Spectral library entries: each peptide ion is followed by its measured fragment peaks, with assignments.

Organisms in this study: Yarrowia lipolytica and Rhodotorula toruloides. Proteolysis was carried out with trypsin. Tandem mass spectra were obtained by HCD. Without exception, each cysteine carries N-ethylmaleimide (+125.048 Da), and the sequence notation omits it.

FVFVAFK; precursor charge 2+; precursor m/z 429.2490
120.080	80	Imm-F
120.090	2	?
120.095	1	?
129.101	6	y1-H2O
130.085	3	y1-NH3
147.112	10	y1
178.326	2	?
185.091	2	?
189.086	2	?
191.117	2	?
195.074	1	?
213.085	1	?
217.080	2	?
219.148	98	a2
219.172	1	?
247.115	1	?
247.143	31	b2
276.169	3	y2-H2O
294.180	21	y2
298.120	1	?
306.181	1	y5^2
316.133	2	?
318.180	18	internal FVA
340.185	1	?
346.214	2	internal VFV
350.893	3	?
359.031	1	?
365.165	1	?
365.217	26	y3
368.804	4	?
368.902	11	?
374.190	1	?
394.211	3	b3
400.209	2	?
412.205	1	?
417.250	2	internal VFVA
420.226	1	?
437.254	6	?
464.285	12	y4
465.249	4	internal FVAF
576.325	1	?
611.354	100	y5
710.423	18	y6
Certainty: confident, 99%